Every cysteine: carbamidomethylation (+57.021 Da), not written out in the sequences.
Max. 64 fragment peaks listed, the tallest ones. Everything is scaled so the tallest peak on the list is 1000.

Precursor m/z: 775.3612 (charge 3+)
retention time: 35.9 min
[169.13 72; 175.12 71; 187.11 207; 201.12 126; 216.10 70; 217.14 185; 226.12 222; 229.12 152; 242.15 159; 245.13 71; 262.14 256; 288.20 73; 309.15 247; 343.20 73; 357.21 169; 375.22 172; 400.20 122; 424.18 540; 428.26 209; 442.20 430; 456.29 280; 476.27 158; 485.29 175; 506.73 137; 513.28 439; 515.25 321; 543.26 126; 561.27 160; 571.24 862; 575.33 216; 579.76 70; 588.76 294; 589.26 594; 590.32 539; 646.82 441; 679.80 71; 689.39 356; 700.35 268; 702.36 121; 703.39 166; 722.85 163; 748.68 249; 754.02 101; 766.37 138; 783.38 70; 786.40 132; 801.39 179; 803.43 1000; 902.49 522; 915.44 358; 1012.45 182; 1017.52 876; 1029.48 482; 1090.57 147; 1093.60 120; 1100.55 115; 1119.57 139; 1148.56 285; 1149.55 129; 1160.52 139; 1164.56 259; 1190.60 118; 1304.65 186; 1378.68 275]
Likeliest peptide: KVEVDETNNM(ox)MDVNVNTLDK
Confidence in the match: tentative, 50%
Lower-ranked matches: KVEVDETNNMM(ox)DVNVNTLDK - tentative, 45%
Localization is not certain.
Protein's organism: Psylliodes chrysocephalus
Peaks accounted for for the first candidate:
- y7, 803.43
- y9, 1017.52
- y5, 590.32
- y8, 902.49
- b9, 1029.48
- b8, 915.44
- y6, 689.39
- b9²⁺, 515.25
- b10²⁺, 588.76
- y10, 1148.56
- b4, 456.29
- b6, 700.35
- y2, 262.14
- b9-NH3, 1012.45
- b7, 801.39
- y3, 375.22
- b3, 357.21
- y4, 476.27
- VE internal, 229.12
- b9-NH3²⁺, 506.73
- y7-NH3, 786.40
- VE-CO internal, 201.12
- TN internal, 216.10
- b10-H2O²⁺, 579.76
- b7-H2O, 783.38

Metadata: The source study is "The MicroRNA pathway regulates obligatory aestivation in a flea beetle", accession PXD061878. Origin (species): Psylliodes chrysocephalus. Conditions of this sample: material: whole body, adult females (pool of 4). Peptides were produced with trypsin as the protease. Measured on Q Exactive (HCD).